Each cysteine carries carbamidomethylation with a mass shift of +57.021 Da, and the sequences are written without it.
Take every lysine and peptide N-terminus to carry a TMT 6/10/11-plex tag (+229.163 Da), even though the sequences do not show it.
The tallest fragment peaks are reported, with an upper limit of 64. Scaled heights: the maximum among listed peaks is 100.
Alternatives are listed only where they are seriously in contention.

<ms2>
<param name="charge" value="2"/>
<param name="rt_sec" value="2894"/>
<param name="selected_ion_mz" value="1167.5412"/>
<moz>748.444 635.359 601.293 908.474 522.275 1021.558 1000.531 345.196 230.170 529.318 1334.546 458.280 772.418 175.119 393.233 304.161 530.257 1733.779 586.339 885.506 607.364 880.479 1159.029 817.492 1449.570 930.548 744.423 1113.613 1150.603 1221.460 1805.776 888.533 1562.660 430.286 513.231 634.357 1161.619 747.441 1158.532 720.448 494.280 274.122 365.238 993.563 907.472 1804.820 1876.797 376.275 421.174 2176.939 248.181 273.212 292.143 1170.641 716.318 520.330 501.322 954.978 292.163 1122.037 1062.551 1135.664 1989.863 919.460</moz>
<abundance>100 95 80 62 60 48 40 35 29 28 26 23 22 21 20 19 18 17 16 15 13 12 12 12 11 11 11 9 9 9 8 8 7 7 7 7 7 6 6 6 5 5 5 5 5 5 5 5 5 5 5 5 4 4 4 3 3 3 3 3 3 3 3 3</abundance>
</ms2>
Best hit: DLAGWIDLGCCQDAPEER, probability 99%
Mods: only the fixed ones
Chemical formula: C95[13C]4H153N26[15N]O34S2
Theoretical neutral mass: 2333.0619 Da
Intensity explained: 47%
Bonds covered: 14 of 17
Assignments: 175.119 = y1, 230.170 = whole tag, 304.161 = y2, 345.196 = b1, 430.286 = a2, 458.280 = b2, 501.322 = a3, 513.231 = y4-NH3, 529.318 = b3, 530.257 = y4, 586.339 = b4, 601.293 = y5, 716.318 = y6, 744.423 = a5, 772.418 = b5, 885.506 = b6, 1000.531 = b7, 1113.613 = b8, 1158.532 = p-H2O^2+, 1159.029 = p-NH3^2+, 1170.641 = b9, 1221.460 = y10, 1334.546 = y11, 1449.570 = y12, 1562.660 = y13, 1733.779 = b13, 1804.820 = b14, 1876.797 = y16, 1989.863 = y17
Likely interfering peptide: ADCIM[+15.9949]ILVPDQHQAAIYNEAIAPTVSGK (3+), giving 376.275 = y1, 520.330 = y3, 720.448 = y5, 817.492 = y6, 888.533 = y7, 1062.551 = b7, 1161.619 = b8

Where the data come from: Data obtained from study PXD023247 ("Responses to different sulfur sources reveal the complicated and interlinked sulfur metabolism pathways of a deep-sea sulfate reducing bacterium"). organism=Oceanidesulfovibrio marinus. Sample conditions: run type: fraction series; strain: CS1; material: cells. Digestion of the proteins employed trypsin. These are HCD spectra acquired on Q Exactive Plus.